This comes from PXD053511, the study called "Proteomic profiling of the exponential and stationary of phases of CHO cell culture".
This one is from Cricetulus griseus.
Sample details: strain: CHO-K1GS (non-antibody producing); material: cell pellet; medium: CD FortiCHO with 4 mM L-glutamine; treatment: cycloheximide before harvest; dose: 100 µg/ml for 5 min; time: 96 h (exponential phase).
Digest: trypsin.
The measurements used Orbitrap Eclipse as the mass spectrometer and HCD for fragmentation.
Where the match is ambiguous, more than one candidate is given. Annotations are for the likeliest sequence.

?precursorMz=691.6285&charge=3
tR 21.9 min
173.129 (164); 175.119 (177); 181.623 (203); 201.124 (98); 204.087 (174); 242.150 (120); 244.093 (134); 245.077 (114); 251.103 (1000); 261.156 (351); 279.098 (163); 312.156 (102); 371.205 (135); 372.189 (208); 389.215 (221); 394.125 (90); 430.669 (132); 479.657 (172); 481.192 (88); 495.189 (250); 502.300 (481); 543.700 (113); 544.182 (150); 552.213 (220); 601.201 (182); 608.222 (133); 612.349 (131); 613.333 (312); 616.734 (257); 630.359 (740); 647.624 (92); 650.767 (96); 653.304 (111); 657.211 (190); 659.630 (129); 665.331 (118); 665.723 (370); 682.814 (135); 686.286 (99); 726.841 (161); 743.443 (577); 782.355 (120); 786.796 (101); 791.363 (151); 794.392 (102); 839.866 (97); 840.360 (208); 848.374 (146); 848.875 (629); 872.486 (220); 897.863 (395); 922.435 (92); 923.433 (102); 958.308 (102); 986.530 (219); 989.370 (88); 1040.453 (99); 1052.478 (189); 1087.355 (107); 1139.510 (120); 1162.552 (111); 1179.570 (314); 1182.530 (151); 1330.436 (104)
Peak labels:
y5 630.359
y6 743.443
y4 502.300
b15-H2O²⁺ 897.863
b11²⁺ 665.723
y2 261.156
y5-NH3 613.333
b11-H3PO4²⁺ 616.734
b9-H3PO4²⁺ 495.189
y3 389.215
y7 872.486
b10-H3PO4²⁺ 552.213
y8 986.530
y3-NH3 372.189
b11-NH3²⁺ 657.211
b10²⁺ 601.201
b8²⁺ 479.657
b9²⁺ 544.182
y3-H2O 371.205
NE internal 244.093
b8-H3PO4²⁺ 430.669
IQ internal 242.150
b9 1087.355
b11 1330.436
b8 958.308
b9-H3PO4 989.370
Peptide: ASHHES(ph)DNENEIQIQNK
Confidence: 50%
Next best: AS(ph)HHESDNENEIQIQNK (45%)
Neutral mass: 2071.864 Da